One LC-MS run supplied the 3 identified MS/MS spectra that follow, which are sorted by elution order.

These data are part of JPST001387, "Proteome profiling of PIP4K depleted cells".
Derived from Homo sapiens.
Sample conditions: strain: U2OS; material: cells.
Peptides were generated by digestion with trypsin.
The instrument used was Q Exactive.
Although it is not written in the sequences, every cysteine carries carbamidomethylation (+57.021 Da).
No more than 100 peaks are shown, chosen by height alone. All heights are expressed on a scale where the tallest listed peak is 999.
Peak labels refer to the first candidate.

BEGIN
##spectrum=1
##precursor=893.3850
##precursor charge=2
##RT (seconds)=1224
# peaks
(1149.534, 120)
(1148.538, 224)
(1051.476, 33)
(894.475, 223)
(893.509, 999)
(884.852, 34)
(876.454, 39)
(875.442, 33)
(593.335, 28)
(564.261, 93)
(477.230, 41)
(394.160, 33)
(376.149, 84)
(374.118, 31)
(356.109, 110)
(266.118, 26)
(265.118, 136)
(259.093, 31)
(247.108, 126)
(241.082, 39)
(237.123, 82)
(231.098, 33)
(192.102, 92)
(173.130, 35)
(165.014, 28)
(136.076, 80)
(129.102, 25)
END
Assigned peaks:
  129.102 y1-H2O
  136.076 imm. Y
  231.098 int(TE)
  237.123 a2
  241.082 int(EE-H2O)
  247.108 b2-H2O
  259.093 int(EE)
  265.118 b2
  356.109 int(EED-H2O)
  374.118 int(EED)
  376.149 b3-H2O
  394.160 b3
  477.230 y4
  564.261 y5
  1148.538 y11
  1149.534 y11 iso1
Sequence: YTEEDPSGETLSSENK - 90%
Monoisotopic mass: 1784.7588 Da
Protein's organism: Homo sapiens

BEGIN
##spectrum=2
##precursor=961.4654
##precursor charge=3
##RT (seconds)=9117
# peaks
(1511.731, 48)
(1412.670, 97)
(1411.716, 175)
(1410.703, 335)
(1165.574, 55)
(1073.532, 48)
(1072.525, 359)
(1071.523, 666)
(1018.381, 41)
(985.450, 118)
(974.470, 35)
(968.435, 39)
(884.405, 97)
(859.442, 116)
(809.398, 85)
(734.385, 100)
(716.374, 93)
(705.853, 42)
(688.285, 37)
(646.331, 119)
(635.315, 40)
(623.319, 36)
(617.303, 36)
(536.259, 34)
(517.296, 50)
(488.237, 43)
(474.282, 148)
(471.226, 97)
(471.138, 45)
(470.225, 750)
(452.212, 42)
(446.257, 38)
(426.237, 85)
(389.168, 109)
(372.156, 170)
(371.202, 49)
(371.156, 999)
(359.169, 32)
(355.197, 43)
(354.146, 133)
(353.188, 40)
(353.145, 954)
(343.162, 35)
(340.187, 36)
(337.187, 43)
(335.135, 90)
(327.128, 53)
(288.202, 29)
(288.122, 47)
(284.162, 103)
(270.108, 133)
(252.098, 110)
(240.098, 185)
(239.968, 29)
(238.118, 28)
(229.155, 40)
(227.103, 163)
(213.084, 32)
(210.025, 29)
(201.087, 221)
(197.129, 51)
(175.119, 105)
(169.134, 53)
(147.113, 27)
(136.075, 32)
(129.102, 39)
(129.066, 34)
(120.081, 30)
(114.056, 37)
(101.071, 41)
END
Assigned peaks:
  101.071 int(AG-CO)
  114.056 b1
  129.066 int(AG)
  169.134 int(VP-CO)
  175.119 y1
  197.129 int(VP)
  201.087 b2
  227.103 int(PE)
  270.108 b3-H2O
  284.162 int(PVS)
  288.122 b3
  288.202 y2
  327.128 int(PDN)
  340.187 int(PEI)
  355.197 int(PVSA)
  371.156 b4-H2O
  372.156 b4-H2O iso1
  389.168 b4
  426.237 int(PVSAA)
  470.225 b5-H2O
  471.226 b5-H2O iso1
  474.282 y3
  488.237 b5
  536.259 y9²⁺
  646.331 y5
  705.853 y12²⁺
  859.442 y7
  974.470 y8
  985.450 y18²⁺
  1071.523 y9
  1072.525 y9 iso1
  1073.532 y9 iso2
  1410.703 y12
  1411.716 y12 iso1
  1511.731 y13
Sequence: (ac)-ASSTVPVSAAGSANETPEIPDNVGDWLR - 99%
Monoisotopic mass: 2881.3730 Da
Protein's organism: Homo sapiens

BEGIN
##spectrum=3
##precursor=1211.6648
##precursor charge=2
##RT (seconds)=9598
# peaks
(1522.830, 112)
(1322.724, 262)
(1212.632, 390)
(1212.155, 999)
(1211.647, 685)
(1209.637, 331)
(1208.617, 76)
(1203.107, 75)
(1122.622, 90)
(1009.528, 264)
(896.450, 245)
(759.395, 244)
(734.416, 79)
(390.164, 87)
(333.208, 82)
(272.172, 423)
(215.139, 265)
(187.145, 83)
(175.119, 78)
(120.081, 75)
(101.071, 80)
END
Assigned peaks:
  175.119 y1
  187.145 a2
  215.139 b2
  272.172 y2
  759.395 y7
  896.450 y8
  1009.528 y9
  1122.622 y10
  1209.637 y11
  1211.647 parent²⁺
  1212.155 parent²⁺ iso1
  1322.724 y12
  1522.830 y14
Sequence: TLLEGSGLESIISIIHSSLAEPR - 90%
Monoisotopic mass: 2421.3115 Da
Protein's organism: Homo sapiens